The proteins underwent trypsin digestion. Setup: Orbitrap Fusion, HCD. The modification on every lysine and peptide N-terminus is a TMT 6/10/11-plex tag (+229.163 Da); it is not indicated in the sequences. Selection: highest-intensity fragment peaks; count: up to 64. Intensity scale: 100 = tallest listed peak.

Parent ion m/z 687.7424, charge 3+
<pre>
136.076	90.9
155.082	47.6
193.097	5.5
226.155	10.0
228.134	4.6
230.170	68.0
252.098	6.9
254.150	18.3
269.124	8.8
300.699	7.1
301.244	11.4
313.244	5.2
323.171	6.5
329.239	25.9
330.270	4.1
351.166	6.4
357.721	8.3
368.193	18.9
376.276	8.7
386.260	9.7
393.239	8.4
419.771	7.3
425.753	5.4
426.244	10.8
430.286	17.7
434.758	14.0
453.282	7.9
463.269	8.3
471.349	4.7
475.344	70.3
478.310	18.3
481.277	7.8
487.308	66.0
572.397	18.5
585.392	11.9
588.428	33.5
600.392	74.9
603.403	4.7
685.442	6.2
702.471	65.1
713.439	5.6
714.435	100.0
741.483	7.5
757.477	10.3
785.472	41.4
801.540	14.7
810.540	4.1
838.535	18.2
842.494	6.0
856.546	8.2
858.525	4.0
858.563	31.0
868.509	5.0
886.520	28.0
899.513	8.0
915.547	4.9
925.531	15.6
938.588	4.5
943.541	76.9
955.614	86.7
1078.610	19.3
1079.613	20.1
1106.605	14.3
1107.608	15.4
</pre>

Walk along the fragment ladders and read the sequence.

The precursor m/z of 687.7424 at charge 3+ translates to a neutral mass of 2060.205 Da.

y series (read from the C-terminus; start 19.018, water plus a proton):
y2 475.344: +456.326 = a gap that could be K(+229.16) + V
y3 588.428: +113.084 = L/I
y4 702.471: +114.043 = N
y5 801.540: +99.069 = V
y6 858.563: +57.023 = G
y7 955.614: +97.051 = P
Step from the final y ion to the whole peptide (MH+): 1105.60 = a stretch of undetermined residues

Series: b; read from: N-terminus; start: a proton (1.007):
b1 329.239: +328.232 = V with the terminal +229.16
b2 430.286: +101.047 = T
b3 487.308: +57.022 = G
b4 600.392: +113.084 = L/I
b5 714.435: +114.043 = N
b6 785.472: +71.037 = A
b7 886.520: +101.048 = T
b8 943.541: +57.021 = G
b9 1106.605: +163.064 = Y

These steps get as far as VTGLNATGYPGVNL<456.326>, leaving the gaps open. L stands for leucine or isoleucine, which have the same mass.

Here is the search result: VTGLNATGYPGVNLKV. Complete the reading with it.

456.326 = K[+229.1629]V (calculated 456.326)
Its calculated mass is 2060.204 Da, and the precursor gives 2060.205.

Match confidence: secure, 99%
Ions assigned:
136.076 → Imm-Y
155.082 → int(PG)
228.134 → int(LN)
230.170 → cleaved tag
254.150 → int(PGV)
301.244 → a1
329.239 → b1
368.193 → int(PGVN)
430.286 → b2
471.349 → int(LK)
475.344 → y2
478.310 → y7(2+)
481.277 → int(PGVNL)
487.308 → b3
572.397 → a4
585.392 → int(NLK)
588.428 → y3
600.392 → b4
685.442 → y4-NH3
702.471 → y4
714.435 → b5
757.477 → a6
785.472 → b6
801.540 → y5
838.535 → int(PGVNLK)
858.525 → a7
858.563 → y6
868.509 → b7-H2O
886.520 → b7
915.547 → a8
925.531 → b8-H2O
938.588 → y7-NH3
943.541 → b8
955.614 → y7
1078.610 → a9
1079.613 → a9 isotope
1106.605 → b9
1107.608 → b9 isotope